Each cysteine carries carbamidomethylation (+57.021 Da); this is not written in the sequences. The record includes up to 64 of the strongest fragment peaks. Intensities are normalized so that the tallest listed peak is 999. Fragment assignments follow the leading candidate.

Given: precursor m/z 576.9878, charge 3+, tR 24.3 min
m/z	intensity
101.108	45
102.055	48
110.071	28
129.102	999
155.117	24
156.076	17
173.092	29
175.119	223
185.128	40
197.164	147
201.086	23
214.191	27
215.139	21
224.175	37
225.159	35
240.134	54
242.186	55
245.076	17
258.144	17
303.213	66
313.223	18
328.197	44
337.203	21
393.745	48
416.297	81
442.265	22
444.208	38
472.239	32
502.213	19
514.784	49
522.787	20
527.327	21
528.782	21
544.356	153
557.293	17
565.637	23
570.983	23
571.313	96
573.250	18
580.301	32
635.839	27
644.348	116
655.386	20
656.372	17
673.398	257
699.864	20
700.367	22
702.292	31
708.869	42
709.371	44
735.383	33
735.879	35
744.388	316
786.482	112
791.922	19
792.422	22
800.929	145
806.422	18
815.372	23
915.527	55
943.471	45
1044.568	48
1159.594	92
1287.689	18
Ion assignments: 744.388 [y12++]; 673.398 [y5]; 175.119 [y1]; 544.356 [y4]; 800.929 [y13++]; 644.348 [y10++]; 786.482 [y6]; 571.313 [precursor-NH3+++]; 1159.594 [y9]; 416.297 [y3]; 303.213 [y2]; 915.527 [y7]; 242.186 [b2]; 240.134 [int EK-H2O]; 393.745 [y6++]; 102.055 [imm(E)]; 1044.568 [y8]; 101.108 [a1]; 943.471 [b8]; 328.197 [y5-H2O++]; 709.371 [y11++ 13C]; 708.869 [y11++]; 185.128 [int IA]; 444.208 [int AEKD]; 224.175 [b2-H2O]; 735.879 [y12-NH3++]; 225.159 [b2-NH3]; 735.383 [y12-H2O++]; 580.301 [y9++]; 472.239 [b8++]; 173.092 [int AE-CO]; 635.839 [y10-NH3++]; 214.191 [a2]; 570.983 [precursor-H2O+++]; 201.086 [int AE]; 700.367 [y11-H2O++ 13C]; 442.265 [b4]; 792.422 [y13-NH3++]; 337.203 [y5++]; 528.782 [b9++]; 527.327 [y4-NH3]; 699.864 [y11-H2O++]; 522.787 [y8++]; 655.386 [y5-H2O]; 502.213 [int EKDE]; 791.922 [y13-H2O++]; 313.223 [b3]; 1287.689 [y10]; 245.076 [int DE]; 656.372 [y5-NH3]; 258.144 [int EK]
Candidate peptides:
  KIAEKDEEIEQLKR (99%)
Elemental formula: C74H129N21O26 | Precursor mass error: -0.1 ppm | Bonds covered: 13 of 13 | Protein match: Myosin-3 (MYH3, P11055) | Position in protein: 1576-1589 | Taxon: Homo sapiens

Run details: The specimen is from Homo sapiens. Recorded for this sample: method: strong cation exchange fractionation; extract: strong cation exchange peptide fraction; fraction: SCX fraction X. Proteins were subjected to digestion with trypsin. Method used for fragmentation: HCD.